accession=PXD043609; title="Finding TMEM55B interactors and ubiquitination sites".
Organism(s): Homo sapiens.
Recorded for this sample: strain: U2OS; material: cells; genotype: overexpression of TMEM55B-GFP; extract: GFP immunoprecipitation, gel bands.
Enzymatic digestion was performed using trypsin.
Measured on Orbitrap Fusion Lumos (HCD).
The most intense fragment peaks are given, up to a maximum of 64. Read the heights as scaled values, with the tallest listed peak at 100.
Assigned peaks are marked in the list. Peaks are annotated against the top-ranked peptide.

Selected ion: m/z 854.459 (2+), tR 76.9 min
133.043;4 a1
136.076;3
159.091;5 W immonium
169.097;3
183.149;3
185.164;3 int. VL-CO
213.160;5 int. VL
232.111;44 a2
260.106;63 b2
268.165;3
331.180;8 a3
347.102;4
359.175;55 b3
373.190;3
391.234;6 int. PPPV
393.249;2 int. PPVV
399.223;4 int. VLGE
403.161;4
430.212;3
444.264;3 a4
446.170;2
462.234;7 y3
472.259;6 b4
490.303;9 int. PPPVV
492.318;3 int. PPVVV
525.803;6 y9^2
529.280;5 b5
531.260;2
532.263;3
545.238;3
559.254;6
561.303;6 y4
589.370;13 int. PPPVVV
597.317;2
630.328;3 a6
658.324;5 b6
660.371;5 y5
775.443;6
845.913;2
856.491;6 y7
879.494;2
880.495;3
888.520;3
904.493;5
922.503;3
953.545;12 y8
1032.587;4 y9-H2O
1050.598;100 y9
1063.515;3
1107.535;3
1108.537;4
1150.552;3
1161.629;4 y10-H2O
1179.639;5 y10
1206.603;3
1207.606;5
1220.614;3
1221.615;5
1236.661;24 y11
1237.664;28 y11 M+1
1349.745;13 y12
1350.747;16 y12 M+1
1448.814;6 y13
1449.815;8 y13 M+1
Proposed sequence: C[Carbamidomethyl]VVLGEPPPVVVWEK - 99%
Modified residues: carbamidomethylation on C1 | Elemental formula: C80H126N18O21S | Matched intensity: 83% | Backbone bonds with an ion: 10 of 14 | Source protein: Obscurin-like protein 1 (OBSL1, O75147) | Measured neutral mass: 1706.903 Da | Stretches of unproven order: C1-V2, P9-V10, W13-K15